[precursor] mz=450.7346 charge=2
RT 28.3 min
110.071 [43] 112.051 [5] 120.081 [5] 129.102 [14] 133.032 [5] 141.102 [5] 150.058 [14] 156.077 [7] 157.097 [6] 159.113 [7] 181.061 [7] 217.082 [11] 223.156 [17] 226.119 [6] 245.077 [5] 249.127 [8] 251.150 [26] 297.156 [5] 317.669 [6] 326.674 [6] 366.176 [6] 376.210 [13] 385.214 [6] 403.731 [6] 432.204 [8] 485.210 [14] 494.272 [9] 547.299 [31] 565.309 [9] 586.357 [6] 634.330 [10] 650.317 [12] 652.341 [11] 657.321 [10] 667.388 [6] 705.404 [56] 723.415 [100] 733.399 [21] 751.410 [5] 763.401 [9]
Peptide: HLDKASVM
P(correct): 0.99
Modifications: none
Theoretical neutral mass: 899.4535 Da
Error: +1.3 ppm
Share of listed intensity explained: 64%
Bonds covered: 7 of 7
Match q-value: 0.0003
Protein: Hypoxia-inducible factor 1-alpha (HIF1A, Q16665)
Precursor neutral mass: 899.455 Da
Marked peaks:
110.071 [43][imm(H)] 112.051 [5][unassigned] 120.081 [5][unassigned] 129.102 [14][unassigned] 133.032 [5][unassigned] 141.102 [5][unassigned] 150.058 [14][y1] 156.077 [7][unassigned] 157.097 [6][unassigned] 159.113 [7][unassigned] 181.061 [7][unassigned] 217.082 [11][unassigned] 223.156 [17][a2] 226.119 [6][unassigned] 245.077 [5][unassigned] 249.127 [8][y2] 251.150 [26][b2] 297.156 [5][unassigned] 317.669 [6][b6-H2O^2] 326.674 [6][b6^2] 366.176 [6][b3] 376.210 [13][b7^2] 385.214 [6][unassigned] 403.731 [6][unassigned] 432.204 [8][unassigned] 485.210 [14][unassigned] 494.272 [9][b4] 547.299 [31][b5-H2O] 565.309 [9][b5] 586.357 [6][unassigned] 634.330 [10][b6-H2O] 650.317 [12][y6] 652.341 [11][b6] 657.321 [10][unassigned] 667.388 [6][unassigned] 705.404 [56][unassigned] 723.415 [100][a7] 733.399 [21][b7-H2O] 751.410 [5][b7] 763.401 [9][y7]

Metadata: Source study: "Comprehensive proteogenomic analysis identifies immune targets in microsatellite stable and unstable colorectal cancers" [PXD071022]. The biological source of the sample is Homo sapiens. Recorded for this sample: material: primary tumor tissue (large intestine); clinical group: colorectal adenocarcinoma; extract: HLA class I peptides (W6/32 immunoprecipitation). The analysis was done without digesting the sample with a protease. MS used: Orbitrap Ascend.